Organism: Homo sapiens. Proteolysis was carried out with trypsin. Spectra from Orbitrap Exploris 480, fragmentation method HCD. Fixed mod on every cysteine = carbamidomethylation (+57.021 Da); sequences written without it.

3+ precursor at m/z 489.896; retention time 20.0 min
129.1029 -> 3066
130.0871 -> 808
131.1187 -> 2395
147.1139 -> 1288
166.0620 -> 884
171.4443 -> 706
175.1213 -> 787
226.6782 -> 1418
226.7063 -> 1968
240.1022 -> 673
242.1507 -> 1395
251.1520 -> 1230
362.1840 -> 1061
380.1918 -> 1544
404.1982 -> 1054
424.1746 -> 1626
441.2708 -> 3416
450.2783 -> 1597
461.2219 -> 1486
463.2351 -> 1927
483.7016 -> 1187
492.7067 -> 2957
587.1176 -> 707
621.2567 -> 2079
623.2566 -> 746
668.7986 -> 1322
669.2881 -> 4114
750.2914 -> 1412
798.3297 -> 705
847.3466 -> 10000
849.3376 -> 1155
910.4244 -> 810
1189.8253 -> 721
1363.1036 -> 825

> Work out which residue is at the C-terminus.
Lysine, K.

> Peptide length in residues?
Number of residues: 12.

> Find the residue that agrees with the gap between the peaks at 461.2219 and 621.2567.
A gap of 160.0348 fits cysteine (C) with carbamidomethylation, residue mass 160.0306.

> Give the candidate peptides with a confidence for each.
LQEIHPECGPCK
How sure: 0.99

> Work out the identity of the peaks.
129.1029 -> y1-H2O; 130.0871 -> y1-NH3; 147.1139 -> y1; 242.1507 -> b2; 251.1520 -> internal IH; 362.1840 -> internal EIH-H2O; 380.1918 -> internal EIH; 404.1982 -> y3; 424.1746 -> y7 2+; 461.2219 -> y4; 483.7016 -> y8-H2O 2+; 492.7067 -> y8 2+; 621.2567 -> y5; 668.7986 -> y11-H2O 2+; 669.2881 -> y11-NH3 2+; 750.2914 -> y6; 847.3466 -> y7